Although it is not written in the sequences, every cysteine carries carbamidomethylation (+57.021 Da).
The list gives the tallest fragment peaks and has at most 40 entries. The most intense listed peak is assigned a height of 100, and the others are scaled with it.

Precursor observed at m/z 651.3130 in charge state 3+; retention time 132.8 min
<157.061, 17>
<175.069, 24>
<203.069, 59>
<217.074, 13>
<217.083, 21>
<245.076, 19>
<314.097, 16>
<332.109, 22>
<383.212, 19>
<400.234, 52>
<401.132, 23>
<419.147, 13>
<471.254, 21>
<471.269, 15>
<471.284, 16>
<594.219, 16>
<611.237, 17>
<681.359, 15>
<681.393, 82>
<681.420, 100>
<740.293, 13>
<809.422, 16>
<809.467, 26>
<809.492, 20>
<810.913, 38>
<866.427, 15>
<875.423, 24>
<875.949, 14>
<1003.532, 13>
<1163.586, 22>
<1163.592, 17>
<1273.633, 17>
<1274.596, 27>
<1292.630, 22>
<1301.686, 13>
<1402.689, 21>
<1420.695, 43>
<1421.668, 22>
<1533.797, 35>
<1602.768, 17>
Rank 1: SDESLEQCGHQPIAPQR 90%
PTMs: only the fixed ones | Chemical formula: C79H126N26O30S | Theoretical neutral mass: 1950.8854 Da | Precursor mass error: +16.3 ppm | Intensity explained: 64% | Backbone bonds with an ion: 10 of 16 | Protein: Very low-density lipoprotein receptor isoform X1 (vldlr.L, A0A1L8HY46) | Organism: Xenopus laevis | Order not fixed by the main ion series: S1-D2, E6-Q7, G9-H10, P12-I13, P15-R17
What each peak is:
<157.061, 17> = ?
<175.069, 24> = a2
<203.069, 59> = b2
<217.074, 13> = ?
<217.083, 21> = internal ES
<245.076, 19> = internal DE
<314.097, 16> = b3-H2O
<332.109, 22> = b3
<383.212, 19> = y3-NH3
<400.234, 52> = y3
<401.132, 23> = b4-H2O
<419.147, 13> = b4
<471.254, 21> = ?
<471.269, 15> = y4
<471.284, 16> = ?
<594.219, 16> = ?
<611.237, 17> = ?
<681.359, 15> = ?
<681.393, 82> = y6
<681.420, 100> = ?
<740.293, 13> = ?
<809.422, 16> = ?
<809.467, 26> = y7
<809.492, 20> = ?
<810.913, 38> = y14++
<866.427, 15> = y15-H2O++
<875.423, 24> = y15++
<875.949, 14> = ?
<1003.532, 13> = y9
<1163.586, 22> = y10
<1163.592, 17> = ?
<1273.633, 17> = ?
<1274.596, 27> = y11-NH3
<1292.630, 22> = ?
<1301.686, 13> = ?
<1402.689, 21> = y12-H2O
<1420.695, 43> = y12
<1421.668, 22> = ?
<1533.797, 35> = y13
<1602.768, 17> = y14-H2O

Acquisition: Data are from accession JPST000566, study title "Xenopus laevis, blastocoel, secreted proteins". Species of origin: Xenopus laevis. The proteins had been digested by trypsin.